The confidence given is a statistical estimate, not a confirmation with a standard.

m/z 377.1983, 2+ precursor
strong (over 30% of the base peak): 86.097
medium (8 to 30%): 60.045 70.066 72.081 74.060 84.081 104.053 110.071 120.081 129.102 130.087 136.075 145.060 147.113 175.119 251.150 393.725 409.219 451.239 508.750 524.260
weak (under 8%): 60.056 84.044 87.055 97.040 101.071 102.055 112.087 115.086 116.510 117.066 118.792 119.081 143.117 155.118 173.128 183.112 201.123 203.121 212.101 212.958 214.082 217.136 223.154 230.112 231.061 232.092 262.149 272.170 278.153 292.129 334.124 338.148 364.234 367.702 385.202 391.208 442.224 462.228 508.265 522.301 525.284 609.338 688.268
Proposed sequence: SGSIFSR (confidence 0.99)
Modified residues: none | Elemental formula: C32H52N10O11 | Calculated monoisotopic mass: 752.3817 Da | Error: +0.5 ppm | Matched intensity: 35% | Backbone bonds with an ion: 5 of 6 | Measured neutral mass: 752.382 Da | Order not shown by the fragments: S1-G2
Assigned peaks:
- 60.045: a1
- 86.097: L/I immonium
- 112.087: R-17 immonium
- 117.066: a2
- 120.081: F immonium
- 145.060: b2
- 175.119: y1
- 214.082: b3-18
- 232.092: b3
- 262.149: y2
- 391.208: y3-18
- 409.219: y3
- 522.301: y4
- 609.338: y5

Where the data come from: Sample organism: Bos taurus. Sample conditions: strain: German Holstein; material: kidney cortex and medulla; medium: total mixed ration, 15% crude protein. enzyme=trypsin. These spectra were measured on Q Exactive HF.